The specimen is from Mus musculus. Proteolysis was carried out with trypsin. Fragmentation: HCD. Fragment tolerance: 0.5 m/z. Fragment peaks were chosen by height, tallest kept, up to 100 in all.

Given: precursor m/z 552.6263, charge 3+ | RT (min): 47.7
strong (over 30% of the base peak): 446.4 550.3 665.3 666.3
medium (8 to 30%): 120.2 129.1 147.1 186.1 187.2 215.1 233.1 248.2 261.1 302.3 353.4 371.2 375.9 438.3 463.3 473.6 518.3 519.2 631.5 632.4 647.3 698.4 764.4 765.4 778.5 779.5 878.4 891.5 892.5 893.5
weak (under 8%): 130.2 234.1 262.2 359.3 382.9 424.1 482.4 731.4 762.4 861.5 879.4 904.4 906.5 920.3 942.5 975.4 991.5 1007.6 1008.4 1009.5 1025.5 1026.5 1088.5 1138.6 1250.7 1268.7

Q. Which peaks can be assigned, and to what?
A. 147.1 [y1]; 248.2 [y2]; 463.3 [y4]; 550.3 [y5]; 665.3 [y6]; 764.4 [y7]; 382.9 [y7(2+)]; 878.4 [y8]; 1025.5 [y9]; 1138.6 [y10]; 698.4 [y12(2+)]; 261.1 [b2]; 518.3 [b4]; 631.5 [b5]; 778.5 [b6]; 892.5 [b7]; 991.5 [b8]; 129.1 [y1-H2O]; 359.3 [y3-NH3]; 647.3 [y6-H2O]; 861.5 [y8-NH3]; 1008.4 [y9-NH3]; 371.2 [b3-H2O]; 233.1 [a2]; 446.4 [b7(2+) or y4-NH3]; 666.3 [y6 iso1]; 765.4 [y7 iso1]; 879.4 [y8 iso1]; 893.5 [b7 iso1]; 1009.5 [y9-NH3 iso1]; 1026.5 [y9 iso1]

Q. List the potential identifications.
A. FLKEIFNVDSSQTK
ID confidence: confident

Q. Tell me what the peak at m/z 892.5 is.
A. The annotation at m/z 892.5 is b7, which stands for the first 7 residues (FLKEIFN), charge 1+.

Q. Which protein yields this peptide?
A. Unconventional myosin-VIIb (Myo7b, Q99MZ6), residues 588 to 601.

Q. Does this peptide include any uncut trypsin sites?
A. 1 skipped, after K3.

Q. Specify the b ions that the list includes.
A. b2, b4, b5, b6, b7 and b8.